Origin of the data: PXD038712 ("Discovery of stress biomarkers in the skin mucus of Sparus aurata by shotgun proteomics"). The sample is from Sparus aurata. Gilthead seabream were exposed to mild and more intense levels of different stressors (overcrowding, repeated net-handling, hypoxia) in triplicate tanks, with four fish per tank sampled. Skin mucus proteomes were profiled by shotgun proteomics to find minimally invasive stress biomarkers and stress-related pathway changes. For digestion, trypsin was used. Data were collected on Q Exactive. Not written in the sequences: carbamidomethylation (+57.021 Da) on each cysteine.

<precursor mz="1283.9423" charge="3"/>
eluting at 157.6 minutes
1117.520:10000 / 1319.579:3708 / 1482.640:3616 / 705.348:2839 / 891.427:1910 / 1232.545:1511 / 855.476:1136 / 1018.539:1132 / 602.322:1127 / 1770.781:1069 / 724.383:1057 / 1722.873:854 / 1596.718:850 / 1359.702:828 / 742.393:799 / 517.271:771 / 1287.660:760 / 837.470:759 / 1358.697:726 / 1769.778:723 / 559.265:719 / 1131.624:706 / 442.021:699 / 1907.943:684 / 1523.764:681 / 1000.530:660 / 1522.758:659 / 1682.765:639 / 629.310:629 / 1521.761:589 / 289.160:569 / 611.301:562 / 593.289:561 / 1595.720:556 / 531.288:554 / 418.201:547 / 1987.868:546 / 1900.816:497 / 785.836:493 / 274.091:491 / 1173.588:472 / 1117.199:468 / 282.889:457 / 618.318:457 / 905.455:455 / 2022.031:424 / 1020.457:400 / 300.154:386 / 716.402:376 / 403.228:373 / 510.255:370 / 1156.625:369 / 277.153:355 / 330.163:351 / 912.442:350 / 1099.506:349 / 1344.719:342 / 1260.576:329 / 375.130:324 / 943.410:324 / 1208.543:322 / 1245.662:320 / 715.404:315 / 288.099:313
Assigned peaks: 403.228: y3, 517.271: y4, 618.318: y5, 705.348: y6, 891.427: y7, 1020.457: y8, 1117.520: y9, 559.265: y9(2+), 1232.545: y10, 1319.579: y11, 1482.640: y12, 1595.720: y13, 1682.765: y14, 1769.778: y15, 1900.816: y16, 1987.868: y17, 300.154: b3, 629.310: b6, 742.393: b7, 855.476: b8, 1018.539: b9, 1131.624: b10, 1245.662: b12, 1344.719: b13, 1099.506: y9-18, 510.255: b5-18, 611.301: b6-18, 724.383: b7-18, 837.470: b8-18, 1000.530: b9-18, 277.153: int(LY), 330.163: int(LDT), 1596.718: y13 isotope, 1770.781: y15 isotope
Match: EGLLDTLLYLGGVSGSTWSMSSLYSDPEWSTNLDR - 0.99
Modifications: none | Monoisotopic mass: 3848.8091 Da | Precursor error: -1.0 ppm | Share of listed intensity explained: 72% | Cleavages seen: 23 of 34 | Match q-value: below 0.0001 | Order not fixed by the main ion series: E1-L3, L4-T6, S14-W18, L33-R35